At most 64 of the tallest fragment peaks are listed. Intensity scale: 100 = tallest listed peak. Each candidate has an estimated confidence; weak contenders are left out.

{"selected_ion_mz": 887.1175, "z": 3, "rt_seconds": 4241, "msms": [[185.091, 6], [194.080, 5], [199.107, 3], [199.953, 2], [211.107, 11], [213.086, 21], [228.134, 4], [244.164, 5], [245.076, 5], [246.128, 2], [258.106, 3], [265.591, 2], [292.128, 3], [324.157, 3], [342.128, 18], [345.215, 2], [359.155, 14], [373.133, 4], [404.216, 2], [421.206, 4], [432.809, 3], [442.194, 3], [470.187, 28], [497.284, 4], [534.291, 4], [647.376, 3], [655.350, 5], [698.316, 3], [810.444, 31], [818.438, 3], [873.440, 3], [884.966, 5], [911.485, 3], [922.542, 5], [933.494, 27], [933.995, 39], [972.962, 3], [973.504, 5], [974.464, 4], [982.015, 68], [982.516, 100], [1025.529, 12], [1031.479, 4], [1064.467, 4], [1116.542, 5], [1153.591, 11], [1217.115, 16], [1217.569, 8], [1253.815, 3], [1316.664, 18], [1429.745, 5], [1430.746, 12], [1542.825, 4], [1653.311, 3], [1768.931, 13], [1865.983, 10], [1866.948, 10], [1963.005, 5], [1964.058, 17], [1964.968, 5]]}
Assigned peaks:
mz,ion
244.164,y2
810.444,y7
911.485,y8
1025.529,y9
1153.591,y10
1316.664,y11
1429.745,y12
1542.825,y13
1768.931,y15
884.966,y15^2
1865.983,y16
933.494,y16^2
1963.005,y17
982.015,y17^2
228.134,b2
973.504,y17-NH3^2
211.107,b2-NH3
324.157,int PPE
342.128,int PDE
373.133,int DEQ
421.206,int PPPE
470.187,int QPDE
534.291,int PPPEI
647.376,int PPPEII
933.995,y16^2 iso1
982.516,y17^2 iso1
Sequence: VQPDEQPPPEIIYQNTPPSREPK 99%
Elemental formula: C118H183N31O39 | Calculated mass: 2658.3289 Da | Mass error: +0.6 ppm | From protein: CAV3 (MEDL_66556, A0A8S3VEB4) | Position in protein: 33-55 | Taxon: Mytilus edulis | Stretches of unproven order: V1-Q2, P3-Q6, P9-E10, P17-E21, P22-K23

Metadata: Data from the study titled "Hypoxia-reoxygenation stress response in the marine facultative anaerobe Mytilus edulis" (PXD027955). The analysed material came from Mytilus edulis. Conditions of this sample: material: digestive gland mitochondria; extract: phosphoprotein enrichment; treatment: normoxic control. The digesting enzyme was trypsin. Acquisition was done on Q Exactive.